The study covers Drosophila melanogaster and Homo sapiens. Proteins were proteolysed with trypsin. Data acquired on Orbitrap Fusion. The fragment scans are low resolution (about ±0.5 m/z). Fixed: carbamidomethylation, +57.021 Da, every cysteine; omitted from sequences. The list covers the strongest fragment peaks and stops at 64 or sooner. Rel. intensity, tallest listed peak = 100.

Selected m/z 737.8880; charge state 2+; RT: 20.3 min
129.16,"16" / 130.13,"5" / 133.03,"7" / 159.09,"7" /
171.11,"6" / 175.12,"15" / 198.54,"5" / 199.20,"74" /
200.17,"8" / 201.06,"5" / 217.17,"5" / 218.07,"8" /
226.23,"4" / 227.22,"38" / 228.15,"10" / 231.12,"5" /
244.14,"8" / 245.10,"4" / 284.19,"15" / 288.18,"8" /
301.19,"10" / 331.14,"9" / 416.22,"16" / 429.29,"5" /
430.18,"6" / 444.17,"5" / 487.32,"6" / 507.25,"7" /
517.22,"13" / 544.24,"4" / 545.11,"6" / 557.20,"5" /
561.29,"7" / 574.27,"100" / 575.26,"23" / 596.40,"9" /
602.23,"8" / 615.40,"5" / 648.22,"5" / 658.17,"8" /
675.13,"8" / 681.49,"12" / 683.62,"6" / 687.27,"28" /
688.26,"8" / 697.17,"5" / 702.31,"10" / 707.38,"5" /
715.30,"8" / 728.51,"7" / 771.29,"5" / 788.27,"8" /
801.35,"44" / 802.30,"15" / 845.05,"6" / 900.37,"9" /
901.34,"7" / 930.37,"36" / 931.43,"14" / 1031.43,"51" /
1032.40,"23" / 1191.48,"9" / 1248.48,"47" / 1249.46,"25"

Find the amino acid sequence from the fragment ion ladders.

The neutral mass calculated from the precursor m/z 737.8880 and charge 2+ is 1473.761 Da.

y ions: C-terminus first, starting mass water plus a proton (19.018):
y1 175.12: +156.10 = R
y2 288.18: +113.06 = L/I
y3 416.22: +128.04 = K/Q
y4 517.22: +101.00 = T
y5 574.27: +57.05 = G
y6 687.27: +113.00 = L/I
y7 801.35: +114.08 = N
y8 930.37: +129.02 = E
y9 1031.43: +101.06 = T
y10 1191.48: +160.05 = C(+57.02)
y11 1248.48: +57.00 = G
Between the last y ion and the whole peptide (MH+): 226.29 = a gap, perhaps E + P, or L/I + L/I

Starting from a proton (1.007), the b series reads from the N-terminus:
b2 227.22: +226.21 = a gap, perhaps E + P, or L/I + L/I
b3 284.19: +56.97 = G
b4 444.17: +159.98 = C(+57.02)
b5 545.11: +100.94 = T
b7 788.27: +243.16 = a gap, perhaps D + K/Q, or E + N, or G + W, or R + S
b8 901.34: +113.07 = L/I

So far the sequence reads [gap 226.21]GCTENLGT(K/Q)LR, with masses in place of the unread parts. L is written for L/I.

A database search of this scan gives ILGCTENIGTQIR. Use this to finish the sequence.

Gap 226.21 -> IL (226.168)
Whole peptide: calculated 1473.761 Da, measured 1473.761.

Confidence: 0.99
Assignments: 574.27 -> y5 | 199.20 -> a2 | 1031.43 -> y9 | 1248.48 -> y11 | 801.35 -> y7 | 227.22 -> b2 | 930.37 -> y8 | 687.27 -> y6 | 1249.46 -> y11 M+1 | 1032.40 -> y9 M+1 | 575.26 -> y5 M+1 | 416.22 -> y3 | 284.19 -> b3 | 802.30 -> y7 M+1 | 175.12 -> y1 | 931.43 -> y8 M+1 | 517.22 -> y4 | 681.49 -> y12 2+ | 1191.48 -> y10 | 596.40 -> y10 2+ | 688.26 -> y6 M+1 | 288.18 -> y2 | 788.27 -> b7 | 901.34 -> b8 | 507.25 -> y9-H2O 2+ | 545.11 -> b5 | 771.29 -> b7-NH3 | 444.17 -> b4 | 557.20 -> y5-NH3